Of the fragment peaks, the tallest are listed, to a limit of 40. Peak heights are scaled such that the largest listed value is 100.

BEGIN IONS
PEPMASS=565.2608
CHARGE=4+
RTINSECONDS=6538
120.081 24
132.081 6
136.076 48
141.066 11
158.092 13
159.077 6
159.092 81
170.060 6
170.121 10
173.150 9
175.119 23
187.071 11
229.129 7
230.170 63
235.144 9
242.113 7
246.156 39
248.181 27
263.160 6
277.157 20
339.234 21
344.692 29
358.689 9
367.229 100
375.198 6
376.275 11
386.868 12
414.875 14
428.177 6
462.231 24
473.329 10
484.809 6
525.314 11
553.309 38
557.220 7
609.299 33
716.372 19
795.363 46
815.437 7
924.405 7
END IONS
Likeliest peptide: (+229.16)-HWYVGEGM(+15.99)EEGEFSEAR
Chance of being right: 0.90
PTMs: a TMT 6/10/11-plex tag on the N-terminus and oxidation on M8
Calculated mass: 2256.9949 Da
Intensity explained: 78%
Cleavages seen: 11 of 16
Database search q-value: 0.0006
Cleavage: one end was not made by the enzyme
Order taken from the database: G5-E9, G11-E12
Fragment assignments: immonium F (120.081); immonium Y (136.076); y1-NH3 (158.092); internal GE-CO (159.077); immonium W (159.092); y1 (175.119); internal GE (187.071); y2-NH3 (229.129); intact tag (230.170); y2 (246.156); b2²⁺ (277.157); a1 (339.234); b3²⁺ (358.689); b1 (367.229); y3 (375.198); y4 (462.231); a2 (525.314); b2 (553.309); y5 (609.299); b3 (716.372); y7 (795.363); b4 (815.437); y8 (924.405)

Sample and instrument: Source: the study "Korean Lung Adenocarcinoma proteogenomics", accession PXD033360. The specimen is from Homo sapiens. The sample: material: lung tissue; clinical group: never-smoker lung adenocarcinoma without EGFR or ALK alteration; extract: tryptic peptides, high-pH reversed-phase fraction, global proteome; fraction: 1. Enzyme: trypsin. Fragmentation by HCD; spectra measured on Q Exactive.